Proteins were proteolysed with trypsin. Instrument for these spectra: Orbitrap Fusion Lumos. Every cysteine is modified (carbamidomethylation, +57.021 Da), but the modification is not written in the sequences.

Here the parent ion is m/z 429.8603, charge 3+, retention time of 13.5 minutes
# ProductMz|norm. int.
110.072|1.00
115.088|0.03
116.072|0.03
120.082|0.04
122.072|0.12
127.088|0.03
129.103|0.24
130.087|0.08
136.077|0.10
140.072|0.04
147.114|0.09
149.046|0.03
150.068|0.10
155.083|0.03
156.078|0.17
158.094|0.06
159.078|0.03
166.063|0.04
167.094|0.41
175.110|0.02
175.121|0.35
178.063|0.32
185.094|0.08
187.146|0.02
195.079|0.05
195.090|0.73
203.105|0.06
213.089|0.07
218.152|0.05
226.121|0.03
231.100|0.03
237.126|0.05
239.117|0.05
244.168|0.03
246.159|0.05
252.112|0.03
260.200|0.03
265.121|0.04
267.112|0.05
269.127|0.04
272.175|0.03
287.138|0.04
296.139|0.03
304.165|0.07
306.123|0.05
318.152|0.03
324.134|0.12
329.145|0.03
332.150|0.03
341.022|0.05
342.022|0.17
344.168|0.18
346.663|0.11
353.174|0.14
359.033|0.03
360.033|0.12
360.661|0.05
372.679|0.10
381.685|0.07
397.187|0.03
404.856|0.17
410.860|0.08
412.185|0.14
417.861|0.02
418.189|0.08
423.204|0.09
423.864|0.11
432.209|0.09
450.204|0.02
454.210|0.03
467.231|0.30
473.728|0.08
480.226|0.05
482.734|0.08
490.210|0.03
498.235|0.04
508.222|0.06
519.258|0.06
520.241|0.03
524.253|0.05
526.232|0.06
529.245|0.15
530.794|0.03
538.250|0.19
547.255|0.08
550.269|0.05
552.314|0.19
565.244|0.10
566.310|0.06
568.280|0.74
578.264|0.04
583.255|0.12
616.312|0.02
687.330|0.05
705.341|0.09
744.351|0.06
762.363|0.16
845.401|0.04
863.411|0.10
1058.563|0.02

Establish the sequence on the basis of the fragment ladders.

A precursor at m/z 429.8603 with charge 3+ means a neutral mass of 1286.559 Da.

y series read C-terminus first; origin at water plus a proton (19.018):
y1 175.121: +156.103 = R
y2 304.165: +129.044 = E
y3 467.231: +163.066 = Y
y4 568.280: +101.049 = T
y5 705.341: +137.061 = H
y6 762.363: +57.022 = G
y7 863.411: +101.048 = T
The whole peptide (MH+) lies 424.16 above the last y ion, matching an unread stretch

b ladder as read from the N-terminus, with a proton (1.007) as the base:
b2 195.090: +194.083 = possibly G + H (order not shown)
b3 324.134: +129.044 = E
b5 526.232: +202.098 = tentatively T + T
b6 583.255: +57.023 = G

b 324.134 plus y 863.411 differs from the neutral mass plus two protons by 101.03 = T

Putting the steps together: (194.083 Da)ETTGHTYER. This is not a full sequence.

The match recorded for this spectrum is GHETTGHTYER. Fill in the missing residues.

GH accounts for the 194.083 gap (calc. 194.080).
The whole peptide comes to 1286.564 Da, against 1286.559 measured.

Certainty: 99%
Peak identities:
  110.072 H immonium
  136.077 Y immonium
  158.094 y1-17
  159.078 int. TG
  167.094 a2
  175.110 int. TT-28
  175.121 y1
  185.094 int. TT-18
  195.090 b2
  203.105 int. TT
  213.089 int. ET-18
  231.100 int. ET
  237.126 int. TY-28
  239.117 int. HT
  265.121 int. TY
  267.112 int. HE
  287.138 y2-17
  296.139 a3
  304.165 y2
  306.123 b3-18
  324.134 b3
  332.150 int. ETT
  344.168 y5-18(2+)
  353.174 y5(2+)
  360.661 b7(2+)
  372.679 y6-18(2+)
  381.685 y6(2+)
  397.187 int. TTGH
  410.860 y10(3+)
  423.204 y7-18(2+)
  423.864 parent-18(3+)
  432.209 y7(2+)
  450.204 y3-17
  467.231 y3
  473.728 y8-18(2+)
  482.734 y8(2+)
  498.235 a5
  508.222 b5-18
  526.232 b5
  538.250 y9-18(2+)
  547.255 y9(2+)
  550.269 y4-18
  565.244 b6-18
  568.280 y4
  583.255 b6
  687.330 y5-18
  705.341 y5
  744.351 y6-18
  762.363 y6
  845.401 y7-18
  863.411 y7